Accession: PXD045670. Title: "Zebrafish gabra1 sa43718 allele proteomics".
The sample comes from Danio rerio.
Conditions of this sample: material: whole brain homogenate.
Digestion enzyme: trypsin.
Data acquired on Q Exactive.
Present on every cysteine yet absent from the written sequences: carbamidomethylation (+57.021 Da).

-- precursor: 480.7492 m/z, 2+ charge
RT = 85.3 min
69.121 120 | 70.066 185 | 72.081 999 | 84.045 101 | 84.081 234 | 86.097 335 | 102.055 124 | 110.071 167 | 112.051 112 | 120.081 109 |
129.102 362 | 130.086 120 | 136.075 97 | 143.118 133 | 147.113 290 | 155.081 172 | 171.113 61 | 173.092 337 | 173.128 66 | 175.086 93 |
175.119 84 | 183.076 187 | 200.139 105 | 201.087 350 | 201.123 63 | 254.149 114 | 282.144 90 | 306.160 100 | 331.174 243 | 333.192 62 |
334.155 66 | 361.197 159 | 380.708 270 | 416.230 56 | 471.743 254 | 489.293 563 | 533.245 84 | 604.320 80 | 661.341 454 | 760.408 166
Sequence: EAVGDWRK, firm
Calculated monoisotopic mass: 959.4825 Da; Precursor error: +1.4 ppm; Explained intensity: 70%; Precursor neutral mass: 959.484 Da; Order not shown by the fragments: W6-R7
Annotated peaks: y1 147.113, y3 489.293, y4 604.320, y5 661.341, y5++ 331.174, y6 760.408, y6++ 380.708, y7++ 416.230, b2 201.087, y1-H2O 129.102, y1-NH3 130.086, b2-H2O 183.076, b3-H2O 282.144, a1 102.055, a2 173.092, prec-H2O++ 471.743, internal AV-CO 143.118, internal AV 171.113, imm(V) 72.081, imm(E-H2O) 84.045, imm(K-NH3) 84.081